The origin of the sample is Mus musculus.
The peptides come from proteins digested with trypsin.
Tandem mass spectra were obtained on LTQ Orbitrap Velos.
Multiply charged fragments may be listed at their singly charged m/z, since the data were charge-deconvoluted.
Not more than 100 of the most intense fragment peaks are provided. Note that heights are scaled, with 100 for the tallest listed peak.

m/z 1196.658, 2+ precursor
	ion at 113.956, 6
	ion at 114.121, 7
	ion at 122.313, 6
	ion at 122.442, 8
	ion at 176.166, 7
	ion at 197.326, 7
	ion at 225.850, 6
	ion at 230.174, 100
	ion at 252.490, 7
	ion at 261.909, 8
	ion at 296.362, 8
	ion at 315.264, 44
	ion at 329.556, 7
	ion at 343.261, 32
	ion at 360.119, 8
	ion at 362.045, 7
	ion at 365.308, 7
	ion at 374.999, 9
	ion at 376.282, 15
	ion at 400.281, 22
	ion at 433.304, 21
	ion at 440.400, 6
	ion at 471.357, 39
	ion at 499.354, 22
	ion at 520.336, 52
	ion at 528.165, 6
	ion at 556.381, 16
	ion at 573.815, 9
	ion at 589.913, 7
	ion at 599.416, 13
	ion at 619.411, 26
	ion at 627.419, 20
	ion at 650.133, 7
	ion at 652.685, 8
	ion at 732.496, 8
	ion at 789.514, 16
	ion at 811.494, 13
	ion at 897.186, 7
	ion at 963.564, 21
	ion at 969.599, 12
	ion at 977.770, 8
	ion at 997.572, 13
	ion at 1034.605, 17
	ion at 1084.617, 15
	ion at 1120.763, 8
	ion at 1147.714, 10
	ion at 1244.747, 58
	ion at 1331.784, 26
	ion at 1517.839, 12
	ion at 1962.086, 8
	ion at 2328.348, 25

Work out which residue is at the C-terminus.
Lysine, written K.

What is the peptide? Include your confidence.
(+229.16)-IGVGAM(+15.99)TWSPLAC(+71.04)GIVSGK(+229.16), 99%

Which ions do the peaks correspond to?
376.282: y1, 433.304: y2, 520.336: y3, 619.411: y4, 732.496: y5, 789.514: y6, 963.564: y7, 1034.605: y8, 1244.747: y10, 1331.784: y11, 1517.839: y12, 343.261: b1, 400.281: b2, 499.354: b3, 556.381: b4, 627.419: b5, 1084.617: b9-CH4SO, 315.264: a1, 471.357: a3, 599.416: a5, 230.174: cleaved tag